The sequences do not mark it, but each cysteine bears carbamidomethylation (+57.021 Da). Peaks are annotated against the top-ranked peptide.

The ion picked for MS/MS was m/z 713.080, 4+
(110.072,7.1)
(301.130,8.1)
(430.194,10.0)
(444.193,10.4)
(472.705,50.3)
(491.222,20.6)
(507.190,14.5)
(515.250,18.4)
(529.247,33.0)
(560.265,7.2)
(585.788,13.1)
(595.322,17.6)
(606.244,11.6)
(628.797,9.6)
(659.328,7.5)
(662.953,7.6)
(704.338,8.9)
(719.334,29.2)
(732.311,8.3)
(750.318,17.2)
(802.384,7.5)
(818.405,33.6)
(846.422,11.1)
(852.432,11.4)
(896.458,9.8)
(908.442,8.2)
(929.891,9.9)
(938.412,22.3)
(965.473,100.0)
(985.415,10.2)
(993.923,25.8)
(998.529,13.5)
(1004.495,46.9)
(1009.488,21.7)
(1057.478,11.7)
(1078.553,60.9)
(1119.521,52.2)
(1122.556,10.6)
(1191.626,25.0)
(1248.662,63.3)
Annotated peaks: 1119.521 [y11], 1004.495 [y10], 938.412 [y18++], 595.322 [y5], 507.190 [int(PDFM[+15.9949])], 846.422 [y8], 929.891 [y18-NH3++], 628.797 [y12++], 560.265 [y11++], 110.072 [immonium H]
Call: IIPDFM[+15.9949]IQGGDFENHN[+0.9840]GTGGHSIYGR [low, 60%]

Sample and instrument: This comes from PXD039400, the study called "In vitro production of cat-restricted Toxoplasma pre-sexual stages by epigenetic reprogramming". Species in the dataset: Homo sapiens and Toxoplasma gondii RH. Sample details: strain: RH AP2XII-1 mAID / AP2XI-2 mAID; material: infected human foreskin fibroblast cells; genotype: AP2XII-1 and AP2XI-2 conditional double knockdown (auxin-inducible degron); treatment: indole-3-acetic acid (AP2 depletion); time: 48 h; medium: DMEM with 10% fetal bovine serum. The digest was prepared with trypsin. Data were collected on Q Exactive HF.